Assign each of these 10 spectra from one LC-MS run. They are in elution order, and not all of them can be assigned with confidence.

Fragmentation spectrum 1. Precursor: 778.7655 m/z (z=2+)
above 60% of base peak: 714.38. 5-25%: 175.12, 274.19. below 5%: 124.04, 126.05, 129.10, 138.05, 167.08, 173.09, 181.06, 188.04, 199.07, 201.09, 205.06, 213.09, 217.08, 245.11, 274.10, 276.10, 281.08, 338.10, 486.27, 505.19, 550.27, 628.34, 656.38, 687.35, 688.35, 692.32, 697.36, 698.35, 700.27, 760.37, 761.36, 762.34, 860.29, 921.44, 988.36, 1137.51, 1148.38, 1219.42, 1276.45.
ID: AETTC(+57.02)HC(+57.02)QC(+57.02)AGM(+15.99)D
Confidence: strong, 90%
Monoisotopic mass: 1555.5160 Da
Explained intensity: 14%
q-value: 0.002
Measured neutral mass: 1555.516 Da
Order taken from the database: A1-E2, T3-H6, M12-D13
Assigned peaks: 173.09 -> a2, 201.09 -> b2, 217.08 -> y2-CH4SO, 274.10 -> y3-CH4SO, 281.08 -> y2, 338.10 -> y3, 700.27 -> b6, 860.29 -> b7, 988.36 -> b8, 1148.38 -> b9, 1219.42 -> b10, 1276.45 -> b11

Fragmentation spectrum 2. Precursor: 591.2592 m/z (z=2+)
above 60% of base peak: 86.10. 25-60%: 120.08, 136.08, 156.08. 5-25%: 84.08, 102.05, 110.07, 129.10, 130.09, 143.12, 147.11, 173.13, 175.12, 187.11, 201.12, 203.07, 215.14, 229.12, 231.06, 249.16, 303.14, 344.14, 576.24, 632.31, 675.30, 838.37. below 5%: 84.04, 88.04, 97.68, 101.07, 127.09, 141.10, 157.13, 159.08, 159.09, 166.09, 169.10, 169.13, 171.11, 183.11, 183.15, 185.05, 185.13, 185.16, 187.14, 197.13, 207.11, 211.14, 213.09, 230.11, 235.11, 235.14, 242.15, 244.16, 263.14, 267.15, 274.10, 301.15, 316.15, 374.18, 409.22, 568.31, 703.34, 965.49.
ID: DDLYVSDAFH
Confidence: very strong, 99%
Monoisotopic mass: 1180.5037 Da
Explained intensity: 62%
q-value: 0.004
Measured neutral mass: 1180.504 Da
Order taken from the database: S6-D7
Assigned peaks: 86.10 -> immonium L/I, 88.04 -> a1, 110.07 -> immonium H, 120.08 -> immonium F, 136.08 -> immonium Y, 156.08 -> y1, 169.10 -> internal-VS-H2O, 187.11 -> internal-VS, 201.12 -> internal-DL-CO, 203.07 -> a2, 229.12 -> internal-DL, 231.06 -> b2, 235.14 -> internal-YV-CO, 263.14 -> internal-YV, 274.10 -> internal-SDA, 303.14 -> y2, 316.15 -> a3, 344.14 -> b3, 374.18 -> y3, 576.24 -> y5, 675.30 -> y6, 838.37 -> y7

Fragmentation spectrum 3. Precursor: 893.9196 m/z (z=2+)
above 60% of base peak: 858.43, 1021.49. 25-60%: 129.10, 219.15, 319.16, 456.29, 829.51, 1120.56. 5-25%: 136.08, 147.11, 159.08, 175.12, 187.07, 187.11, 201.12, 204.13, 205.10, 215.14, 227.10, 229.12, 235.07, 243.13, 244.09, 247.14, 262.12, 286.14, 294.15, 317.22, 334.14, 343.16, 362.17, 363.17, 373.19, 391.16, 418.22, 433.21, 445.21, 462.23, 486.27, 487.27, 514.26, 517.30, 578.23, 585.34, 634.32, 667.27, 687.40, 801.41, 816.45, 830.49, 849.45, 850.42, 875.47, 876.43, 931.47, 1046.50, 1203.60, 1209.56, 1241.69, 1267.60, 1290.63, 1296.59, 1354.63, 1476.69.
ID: FVDASM(+15.99)VYGSEEPLAR
Confidence: very strong, 99%
Monoisotopic mass: 1785.8244 Da
Explained intensity: 51%
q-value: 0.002
Measured neutral mass: 1785.825 Da
Order taken from the database: F1-V2, S10-E11, P13-A15
Assigned peaks: 136.08 -> immonium Y, 159.08 -> internal-AS, 175.12 -> y1, 187.07 -> internal-DA, 219.15 -> a2, 227.10 -> internal-EP, 235.07 -> internal-SM(+15.99), 247.14 -> b2, 286.14 -> internal-VDA, 334.14 -> internal-SM(+15.99)V, 362.17 -> b3, 433.21 -> b4, 456.29 -> y4, 585.34 -> y5, 667.27 -> b6, 801.41 -> y7, 858.43 -> y8, 1021.49 -> y9, 1120.56 -> y10, 1203.60 -> y11-CH4SO, 1267.60 -> y11, 1290.63 -> y12-CH4SO, 1354.63 -> y12, 1476.69 -> y14-CH4SO

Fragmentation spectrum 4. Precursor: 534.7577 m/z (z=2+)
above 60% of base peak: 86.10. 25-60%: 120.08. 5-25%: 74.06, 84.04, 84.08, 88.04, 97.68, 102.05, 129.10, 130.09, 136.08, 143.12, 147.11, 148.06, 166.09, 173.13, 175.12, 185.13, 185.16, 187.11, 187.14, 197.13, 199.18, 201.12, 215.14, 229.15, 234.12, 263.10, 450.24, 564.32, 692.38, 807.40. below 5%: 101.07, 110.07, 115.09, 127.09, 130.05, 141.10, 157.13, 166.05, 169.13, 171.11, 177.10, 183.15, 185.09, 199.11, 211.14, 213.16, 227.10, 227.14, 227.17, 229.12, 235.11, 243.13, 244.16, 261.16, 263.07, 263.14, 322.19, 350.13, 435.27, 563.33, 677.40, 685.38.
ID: M(+15.99)DELQ(+0.98)LFR
Confidence: moderate, 70%
Alternative assignments: something else - very weak, 30%
Measured neutral mass: 1067.501 Da
Assigned peaks: 84.04 -> immonium E-H2O, 86.10 -> immonium L/I, 88.04 -> immonium D, 102.05 -> immonium E, 120.08 -> immonium F, 175.12 -> y1, 263.07 -> b2, 322.19 -> y2, 435.27 -> y3, 564.32 -> y4, 677.40 -> y5

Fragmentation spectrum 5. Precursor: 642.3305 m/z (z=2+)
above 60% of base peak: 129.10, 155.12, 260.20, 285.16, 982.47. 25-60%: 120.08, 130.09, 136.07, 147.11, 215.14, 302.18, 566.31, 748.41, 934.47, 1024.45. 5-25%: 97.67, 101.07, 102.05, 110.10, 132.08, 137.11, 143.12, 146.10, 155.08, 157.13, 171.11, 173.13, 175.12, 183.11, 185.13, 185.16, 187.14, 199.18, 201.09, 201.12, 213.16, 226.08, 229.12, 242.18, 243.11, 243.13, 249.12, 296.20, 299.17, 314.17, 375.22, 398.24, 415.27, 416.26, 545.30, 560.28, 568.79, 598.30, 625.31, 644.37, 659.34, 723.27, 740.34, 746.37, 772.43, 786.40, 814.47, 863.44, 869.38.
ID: (+26.02)-FKLEDSYDLK
Confidence: strong, 85%
Alternative assignments: something else - very weak, 15%
Monoisotopic mass: 1282.6445 Da
Explained intensity: 59%
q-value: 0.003
Measured neutral mass: 1282.646 Da
Order taken from the database: F1-K2
Assigned peaks: 102.05 -> immonium E, 120.08 -> immonium F, 129.10 -> y1-H2O, 130.09 -> y1-NH3, 136.07 -> immonium Y, 146.10 -> a1, 147.11 -> y1, 201.12 -> internal-DL-CO, 215.14 -> internal-LE-CO, 229.12 -> internal-DL, 242.18 -> y2-H2O, 243.13 -> internal-LE, 260.20 -> y2, 285.16 -> b2-NH3, 302.18 -> b2, 375.22 -> y3, 398.24 -> b3-NH3, 415.27 -> b3, 625.31 -> y5, 659.34 -> b5, 740.34 -> y6, 746.37 -> b6, 869.38 -> y7, 982.47 -> y8, 1024.45 -> b8

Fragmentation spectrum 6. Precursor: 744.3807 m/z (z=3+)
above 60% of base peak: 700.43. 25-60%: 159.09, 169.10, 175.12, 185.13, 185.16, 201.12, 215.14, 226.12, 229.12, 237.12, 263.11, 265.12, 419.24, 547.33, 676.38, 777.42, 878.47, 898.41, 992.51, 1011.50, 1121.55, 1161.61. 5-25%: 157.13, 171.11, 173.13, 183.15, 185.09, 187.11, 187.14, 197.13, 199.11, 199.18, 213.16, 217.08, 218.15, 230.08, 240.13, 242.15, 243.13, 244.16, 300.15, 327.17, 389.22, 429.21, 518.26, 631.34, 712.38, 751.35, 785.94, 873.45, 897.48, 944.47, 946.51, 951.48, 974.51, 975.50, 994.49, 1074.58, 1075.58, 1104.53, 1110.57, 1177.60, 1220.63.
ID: GIWEHQFLVQ(+0.98)NTTEKPFR
Confidence: very strong, 98%
Monoisotopic mass: 2230.1171 Da
Explained intensity: 47%
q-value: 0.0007
Measured neutral mass: 2230.120 Da
Order taken from the database: G1-I2, W3-E4, H5-Q6, P16-F17
Assigned peaks: 159.09 -> immonium W, 171.11 -> b2, 175.12 -> y1, 185.16 -> internal-LV-CO, 201.12 -> internal-VQ(+0.98)-CO, 213.16 -> internal-LV, 229.12 -> internal-VQ(+0.98), 389.22 -> y6^2, 419.24 -> y3, 429.21 -> internal-IWE, 547.33 -> y4, 676.38 -> y5, 751.35 -> b6, 777.42 -> y6, 873.45 -> y14^2, 878.47 -> y7, 898.41 -> b7, 974.51 -> y8-H2O, 975.50 -> y8-NH3, 992.51 -> y8, 1011.50 -> b8, 1104.53 -> y9-NH3, 1110.57 -> b9, 1121.55 -> y9, 1220.63 -> y10

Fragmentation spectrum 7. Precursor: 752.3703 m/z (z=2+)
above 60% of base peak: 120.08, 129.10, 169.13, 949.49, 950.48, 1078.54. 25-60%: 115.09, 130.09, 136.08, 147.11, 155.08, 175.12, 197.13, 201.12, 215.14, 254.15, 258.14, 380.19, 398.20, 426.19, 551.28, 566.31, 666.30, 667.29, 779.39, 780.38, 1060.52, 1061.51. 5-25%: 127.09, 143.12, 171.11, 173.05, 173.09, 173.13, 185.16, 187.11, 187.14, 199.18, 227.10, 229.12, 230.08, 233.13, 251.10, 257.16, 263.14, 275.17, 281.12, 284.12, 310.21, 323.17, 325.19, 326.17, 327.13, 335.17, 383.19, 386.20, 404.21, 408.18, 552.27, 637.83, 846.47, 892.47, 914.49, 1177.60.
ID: GDGPVQ(+0.98)GIIN(+0.98)FEQK
Confidence: strong, 90%
Monoisotopic mass: 1502.7253 Da
Explained intensity: 50%
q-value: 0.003
Measured neutral mass: 1502.726 Da
Order taken from the database: G1-D2
Assigned peaks: 120.08 -> immonium F, 129.10 -> y1-H2O, 130.09 -> y1-NH3, 147.11 -> y1, 173.05 -> b2, 230.08 -> b3, 254.15 -> internal-GPV, 257.16 -> y2-H2O, 258.14 -> y2-NH3, 275.17 -> y2, 326.17 -> internal-PVQ(+0.98), 327.13 -> b4, 383.19 -> internal-GPVQ(+0.98), 386.20 -> y3-H2O, 398.20 -> a5, 404.21 -> y3, 408.18 -> b5-H2O, 426.19 -> b5, 551.28 -> y4, 637.83 -> y11^2, 666.30 -> y5, 779.39 -> y6, 892.47 -> y7, 949.49 -> y8, 1060.52 -> y9-H2O, 1061.51 -> y9-NH3, 1078.54 -> y9, 1177.60 -> y10

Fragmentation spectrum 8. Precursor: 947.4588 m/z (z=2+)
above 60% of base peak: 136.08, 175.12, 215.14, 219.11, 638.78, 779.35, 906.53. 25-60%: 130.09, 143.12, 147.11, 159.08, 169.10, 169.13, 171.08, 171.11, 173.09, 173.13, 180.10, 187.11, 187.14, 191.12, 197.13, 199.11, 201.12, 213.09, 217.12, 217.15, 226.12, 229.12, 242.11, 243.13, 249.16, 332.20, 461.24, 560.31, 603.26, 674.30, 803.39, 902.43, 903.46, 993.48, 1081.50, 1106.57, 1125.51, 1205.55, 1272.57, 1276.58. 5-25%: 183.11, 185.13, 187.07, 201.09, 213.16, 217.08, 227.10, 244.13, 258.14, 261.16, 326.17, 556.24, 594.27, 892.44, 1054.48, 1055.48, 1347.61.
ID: AFLEVNEEGSEAAASTAVV
Confidence: very strong, 99%
Monoisotopic mass: 1892.9004 Da
Explained intensity: 17%
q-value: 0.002
Measured neutral mass: 1892.903 Da
Order taken from the database: A1-F2, N6-E7, E8-E11, A14-A17
Assigned peaks: 191.12 -> a2, 217.15 -> y2, 219.11 -> b2, 332.20 -> b3, 461.24 -> b4, 560.31 -> b5, 803.39 -> b7, 1205.55 -> b11, 1276.58 -> b12, 1347.61 -> b13

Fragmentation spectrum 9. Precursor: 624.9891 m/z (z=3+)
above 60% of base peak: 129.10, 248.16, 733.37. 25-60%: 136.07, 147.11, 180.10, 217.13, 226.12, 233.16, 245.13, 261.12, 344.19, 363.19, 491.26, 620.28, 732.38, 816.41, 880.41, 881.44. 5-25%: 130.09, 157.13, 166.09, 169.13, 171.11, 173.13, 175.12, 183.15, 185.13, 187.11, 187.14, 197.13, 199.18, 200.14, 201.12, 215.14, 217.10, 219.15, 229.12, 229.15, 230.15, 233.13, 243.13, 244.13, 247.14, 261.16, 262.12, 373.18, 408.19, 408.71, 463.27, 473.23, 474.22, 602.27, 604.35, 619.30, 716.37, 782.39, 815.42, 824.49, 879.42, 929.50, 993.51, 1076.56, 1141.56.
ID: FNKPFVFLM(+15.99)IEQN(+0.98)TK
Confidence: strong, 85%
Alternative assignments: something else - very weak, 15%
Monoisotopic mass: 1871.9492 Da
Explained intensity: 48%
Measured neutral mass: 1871.945 Da
Order taken from the database: F1-N2, K3-F7, E11-Q12
Assigned peaks: 129.10 -> y1-H2O, 130.09 -> y1-NH3, 147.11 -> y1, 230.15 -> y2-H2O, 248.16 -> y2, 262.12 -> b2, 344.19 -> internal-PFV, 363.19 -> y3, 373.18 -> b3-NH3, 408.19 -> internal-FLM(+15.99), 473.23 -> y4-H2O, 474.22 -> y4-NH3, 602.27 -> y5-H2O, 604.35 -> internal-PFVFL, 619.30 -> parent-NH3^3, 620.28 -> y5, 716.37 -> b6-NH3, 733.37 -> y6, 816.41 -> y7-CH4SO, 880.41 -> y7, 993.51 -> y8, 1076.56 -> y9-CH4SO

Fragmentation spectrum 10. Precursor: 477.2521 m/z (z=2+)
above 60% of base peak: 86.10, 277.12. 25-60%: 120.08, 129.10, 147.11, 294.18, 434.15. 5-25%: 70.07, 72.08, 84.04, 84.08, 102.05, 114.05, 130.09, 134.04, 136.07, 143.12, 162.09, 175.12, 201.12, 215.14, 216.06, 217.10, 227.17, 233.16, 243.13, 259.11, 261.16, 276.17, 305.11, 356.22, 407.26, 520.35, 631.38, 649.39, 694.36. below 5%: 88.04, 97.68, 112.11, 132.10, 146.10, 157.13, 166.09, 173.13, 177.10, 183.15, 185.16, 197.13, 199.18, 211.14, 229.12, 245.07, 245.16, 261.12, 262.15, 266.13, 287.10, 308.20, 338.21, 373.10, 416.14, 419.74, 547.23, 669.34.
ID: (+26.02)-DYEILFK
Confidence: moderate, 80%
Alternative assignments: something else - very weak, 20%
Measured neutral mass: 952.490 Da
Assigned peaks: 84.04 -> immonium E-H2O, 84.08 -> immonium K-NH3, 86.10 -> immonium L/I, 88.04 -> immonium D, 102.05 -> immonium E, 114.05 -> a1, 120.08 -> immonium F, 129.10 -> y1-H2O, 130.09 -> y1-NH3, 136.07 -> immonium Y, 147.11 -> y1, 199.18 -> internal-IL-CO, 215.14 -> internal-EI-CO, 227.17 -> internal-IL, 233.16 -> internal-LF-CO, 243.13 -> internal-EI, 261.16 -> internal-LF, 276.17 -> y2-H2O, 277.12 -> a2, 287.10 -> b2-H2O, 294.18 -> y2, 305.11 -> b2, 338.21 -> internal-EIL-H2O, 356.22 -> internal-EIL, 407.26 -> y3, 416.14 -> b3-H2O, 434.15 -> b3, 520.35 -> y4, 547.23 -> b4, 631.38 -> y5-H2O, 649.39 -> y5

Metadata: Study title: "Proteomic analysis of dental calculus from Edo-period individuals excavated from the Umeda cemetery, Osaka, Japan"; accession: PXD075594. Derived from Homo sapiens. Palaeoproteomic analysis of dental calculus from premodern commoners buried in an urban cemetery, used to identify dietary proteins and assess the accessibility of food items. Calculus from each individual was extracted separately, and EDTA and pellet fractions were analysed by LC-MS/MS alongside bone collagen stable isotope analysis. Recorded for this sample: material: dental calculus (archaeological). enzyme=trypsin. MS2 spectra: HCD, acquired on Q Exactive Plus.